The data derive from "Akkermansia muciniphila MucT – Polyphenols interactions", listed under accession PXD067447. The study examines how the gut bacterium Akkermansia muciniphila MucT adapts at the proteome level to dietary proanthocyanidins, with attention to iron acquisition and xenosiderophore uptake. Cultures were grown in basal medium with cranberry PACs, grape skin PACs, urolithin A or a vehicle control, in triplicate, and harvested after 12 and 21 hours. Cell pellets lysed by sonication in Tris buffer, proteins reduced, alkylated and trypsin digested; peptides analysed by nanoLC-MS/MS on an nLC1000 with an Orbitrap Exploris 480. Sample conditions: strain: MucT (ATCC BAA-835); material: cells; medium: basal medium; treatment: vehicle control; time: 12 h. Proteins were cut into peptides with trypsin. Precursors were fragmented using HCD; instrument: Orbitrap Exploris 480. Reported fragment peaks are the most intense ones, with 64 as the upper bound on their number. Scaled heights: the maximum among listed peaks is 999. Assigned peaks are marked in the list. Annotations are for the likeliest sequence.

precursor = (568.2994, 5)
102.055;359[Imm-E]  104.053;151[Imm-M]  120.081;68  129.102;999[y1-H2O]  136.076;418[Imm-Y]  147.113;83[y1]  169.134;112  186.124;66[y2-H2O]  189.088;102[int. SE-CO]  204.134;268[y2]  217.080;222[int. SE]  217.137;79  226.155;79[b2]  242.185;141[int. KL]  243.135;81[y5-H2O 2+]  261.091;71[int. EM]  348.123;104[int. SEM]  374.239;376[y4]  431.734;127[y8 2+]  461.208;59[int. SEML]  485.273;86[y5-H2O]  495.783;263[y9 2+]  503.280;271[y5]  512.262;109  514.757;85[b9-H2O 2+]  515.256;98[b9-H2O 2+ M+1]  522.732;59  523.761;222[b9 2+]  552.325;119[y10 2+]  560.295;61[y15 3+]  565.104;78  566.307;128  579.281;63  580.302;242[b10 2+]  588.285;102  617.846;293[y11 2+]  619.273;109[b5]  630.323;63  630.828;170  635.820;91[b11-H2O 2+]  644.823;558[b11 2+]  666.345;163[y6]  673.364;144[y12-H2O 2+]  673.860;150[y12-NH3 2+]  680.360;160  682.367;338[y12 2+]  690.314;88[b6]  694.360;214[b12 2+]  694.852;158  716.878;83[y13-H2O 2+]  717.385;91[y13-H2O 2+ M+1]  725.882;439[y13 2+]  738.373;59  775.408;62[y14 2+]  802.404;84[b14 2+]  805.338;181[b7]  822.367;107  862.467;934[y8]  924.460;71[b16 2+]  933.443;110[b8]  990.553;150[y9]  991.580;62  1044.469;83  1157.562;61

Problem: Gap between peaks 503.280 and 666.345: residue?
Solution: The spacing comes out at 163.065. That corresponds to tyrosine (Y), residue mass 163.063.

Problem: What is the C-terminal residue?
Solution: The residue is lysine (K).

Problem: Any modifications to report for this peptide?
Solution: None to report.

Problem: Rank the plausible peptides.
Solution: KPDYDADKLIEVSEMLKPVYEGLGK [very strong, 99%]

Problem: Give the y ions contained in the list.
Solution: y1, y2, y4, y5, y6, y8, y9, y10, y11, y12, y13, y14 and y15.